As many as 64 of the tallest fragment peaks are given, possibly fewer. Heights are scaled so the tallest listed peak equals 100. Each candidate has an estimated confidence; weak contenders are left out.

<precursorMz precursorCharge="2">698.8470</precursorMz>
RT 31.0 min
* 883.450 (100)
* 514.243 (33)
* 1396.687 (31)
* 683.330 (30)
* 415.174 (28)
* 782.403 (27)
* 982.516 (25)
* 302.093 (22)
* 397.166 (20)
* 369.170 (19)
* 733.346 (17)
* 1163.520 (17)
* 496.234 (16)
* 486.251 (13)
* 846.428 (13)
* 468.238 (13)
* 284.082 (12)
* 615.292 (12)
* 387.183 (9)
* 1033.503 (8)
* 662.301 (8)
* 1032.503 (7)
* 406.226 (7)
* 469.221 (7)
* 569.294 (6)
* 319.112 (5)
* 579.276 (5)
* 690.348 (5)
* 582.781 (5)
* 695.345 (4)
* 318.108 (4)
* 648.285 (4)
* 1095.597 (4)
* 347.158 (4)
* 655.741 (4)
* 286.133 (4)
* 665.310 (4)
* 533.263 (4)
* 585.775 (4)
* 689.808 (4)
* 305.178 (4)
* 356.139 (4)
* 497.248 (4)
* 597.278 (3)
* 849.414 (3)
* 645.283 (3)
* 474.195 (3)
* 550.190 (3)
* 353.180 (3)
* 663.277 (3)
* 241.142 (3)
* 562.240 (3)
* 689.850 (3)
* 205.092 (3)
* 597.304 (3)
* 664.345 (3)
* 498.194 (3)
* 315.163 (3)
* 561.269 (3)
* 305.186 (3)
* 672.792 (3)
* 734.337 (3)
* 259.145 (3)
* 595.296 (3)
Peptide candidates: {"EGDLVTVNYTGTK": "99%"}
Modifications: none
Formula: C60H97N15O23
Calculated monoisotopic mass: 1395.6882 Da
Precursor mass error: -6.2 ppm
Intensity explained: 66%
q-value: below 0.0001
Order not shown by the fragments: E1-D3, G11-K13
What each peak is:
mz,ion
284.082,b3-H2O
302.093,b3
305.178,y3
315.163,internal-TVN
387.183,a4
397.166,b4-H2O
406.226,y4
415.174,b4
486.251,a5
496.234,b5-H2O
514.243,b5
569.294,y5
597.278,b6-H2O
597.304,y11-NH3++
615.292,b6
665.310,y6-H2O
683.330,y6
689.850,p-H2O++
690.348,p-NH3++
782.403,y7
883.450,y8
982.516,y9
1095.597,y10
1396.687,p

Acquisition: The peptides result from digestion with trypsin.